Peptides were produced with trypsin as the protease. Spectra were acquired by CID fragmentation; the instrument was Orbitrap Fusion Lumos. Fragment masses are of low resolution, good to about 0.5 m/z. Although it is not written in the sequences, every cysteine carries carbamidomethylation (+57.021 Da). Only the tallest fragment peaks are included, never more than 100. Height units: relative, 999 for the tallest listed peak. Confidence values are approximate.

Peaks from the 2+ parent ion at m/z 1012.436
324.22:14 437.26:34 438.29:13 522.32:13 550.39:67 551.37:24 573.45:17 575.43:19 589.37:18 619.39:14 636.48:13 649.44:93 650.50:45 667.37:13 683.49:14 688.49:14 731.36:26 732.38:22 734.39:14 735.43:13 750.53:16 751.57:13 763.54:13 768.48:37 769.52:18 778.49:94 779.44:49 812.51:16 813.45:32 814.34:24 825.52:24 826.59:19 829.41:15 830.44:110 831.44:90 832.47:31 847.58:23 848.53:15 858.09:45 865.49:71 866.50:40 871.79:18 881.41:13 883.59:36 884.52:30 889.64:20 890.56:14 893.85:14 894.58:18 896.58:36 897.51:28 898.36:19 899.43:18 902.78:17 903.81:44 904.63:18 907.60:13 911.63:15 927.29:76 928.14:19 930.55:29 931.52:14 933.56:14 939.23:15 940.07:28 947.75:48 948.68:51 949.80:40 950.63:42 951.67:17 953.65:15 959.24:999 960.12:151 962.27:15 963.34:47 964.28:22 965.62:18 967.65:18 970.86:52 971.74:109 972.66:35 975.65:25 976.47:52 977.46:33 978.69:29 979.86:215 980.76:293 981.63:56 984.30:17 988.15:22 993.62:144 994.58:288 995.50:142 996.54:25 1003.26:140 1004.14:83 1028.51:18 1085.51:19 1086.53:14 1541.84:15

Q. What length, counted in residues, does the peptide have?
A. Residue count: 18.

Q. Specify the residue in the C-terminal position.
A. The residue is lysine (K).

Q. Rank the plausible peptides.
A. AMHQAQTM[+15.9949]EGCSSPM[+15.9949]VVK
Estimated probability: 90%

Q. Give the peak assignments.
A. 649.44 is b6-H2O, 650.50 is b6-H2O isotope, 768.48 is b7, 769.52 is b7 isotope, 963.34 is y9-NH3, 964.28 is y9-NH3 isotope, 1003.26 is precursor-H2O^2

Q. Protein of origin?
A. CUGBP Elav-like family member 1 (CELF1, Q92879), residues 167 to 184.